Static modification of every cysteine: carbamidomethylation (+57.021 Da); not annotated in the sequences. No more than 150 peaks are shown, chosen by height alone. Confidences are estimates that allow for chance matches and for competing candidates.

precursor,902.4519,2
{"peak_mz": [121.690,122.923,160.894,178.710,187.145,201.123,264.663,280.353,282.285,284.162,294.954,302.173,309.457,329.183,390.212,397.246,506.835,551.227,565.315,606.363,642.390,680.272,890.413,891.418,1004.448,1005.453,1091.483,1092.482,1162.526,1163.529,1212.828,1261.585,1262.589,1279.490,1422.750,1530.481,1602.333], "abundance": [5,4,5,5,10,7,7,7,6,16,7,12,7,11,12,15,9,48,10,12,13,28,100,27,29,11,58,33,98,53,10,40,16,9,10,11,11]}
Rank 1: TLSLQVASNPIECSQ(+0.98)R [99%]
Calculated mass: 1802.8833 Da
Cleavages seen: 8 of 15
From protein: Nuclear factor of activated T-cells, cytoplasmic 1 (NFATC1, O95644)
Measured neutral mass: 1802.889 Da
Order not fixed by the main ion series: T1-S3, L4-Q5, P10-I11, C13-R16
Interpreted peaks: 187.145: a2+, 201.123: internal LS, 284.162: b3-H2O+, 302.173: b3+, 329.183: internal SLQ, 397.246: b4-H2O+, 551.227: y4+, 642.390: b6+, 680.272: y5+, 890.413: y7+, 891.418: y7+ iso1, 1004.448: y8+, 1005.453: y8+ iso1, 1091.483: y9+, 1092.482: y9+ iso1, 1162.526: y10+, 1163.529: y10+ iso1, 1261.585: y11+, 1262.589: y11+ iso1

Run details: The origin of the sample is Homo sapiens. The sample was digested using trypsin. Which fragmentation method? HCD.